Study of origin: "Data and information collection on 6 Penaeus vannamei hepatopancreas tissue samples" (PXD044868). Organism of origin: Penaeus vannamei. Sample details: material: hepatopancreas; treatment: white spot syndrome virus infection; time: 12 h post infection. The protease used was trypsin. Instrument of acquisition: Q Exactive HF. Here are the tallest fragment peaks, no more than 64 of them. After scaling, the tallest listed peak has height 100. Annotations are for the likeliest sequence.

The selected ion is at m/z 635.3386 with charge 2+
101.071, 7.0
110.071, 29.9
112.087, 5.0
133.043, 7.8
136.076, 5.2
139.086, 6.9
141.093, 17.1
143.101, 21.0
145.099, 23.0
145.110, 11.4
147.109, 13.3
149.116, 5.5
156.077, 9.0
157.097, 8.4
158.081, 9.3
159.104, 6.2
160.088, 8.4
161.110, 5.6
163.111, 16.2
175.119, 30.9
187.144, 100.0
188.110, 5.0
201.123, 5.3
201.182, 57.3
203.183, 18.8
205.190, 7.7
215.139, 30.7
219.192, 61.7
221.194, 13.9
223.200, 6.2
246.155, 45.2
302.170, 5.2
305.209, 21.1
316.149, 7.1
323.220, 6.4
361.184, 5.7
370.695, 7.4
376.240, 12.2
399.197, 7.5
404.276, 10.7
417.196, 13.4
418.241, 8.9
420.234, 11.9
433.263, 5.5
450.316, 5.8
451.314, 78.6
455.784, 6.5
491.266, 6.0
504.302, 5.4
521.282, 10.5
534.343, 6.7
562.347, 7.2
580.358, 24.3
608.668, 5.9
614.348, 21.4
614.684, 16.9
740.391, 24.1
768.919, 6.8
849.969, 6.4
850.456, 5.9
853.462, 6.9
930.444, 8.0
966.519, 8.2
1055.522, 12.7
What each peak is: 451.31 y1+, 580.36 y2+, 740.39 y3+, 853.46 y4+, 1055.52 y6+, 215.14 b2+, 302.17 b3+, 417.20 b4+, 562.35 y2-H2O+, 418.24 y4-H2O++, 187.14 a2+, 316.15 internal LSD, 133.04 immonium C(cam), 305.21 tag ion
Peptide: TLSDLC[Carbamidomethyl]EK[iTRAQ8plex]
Posterior probability: 99%
Also possible: none close
Formula: C46[13C]7H92N13[15N]O19S
Calculated mass: 1268.6589 Da
Backbone bonds with an ion: 6 of 7
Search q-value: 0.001
Source protein: Lysine--tRNA ligase (C7M84_017524, A0A3R7QE51)
Location: 435-442
Residues whose order the peaks leave open: T1-L2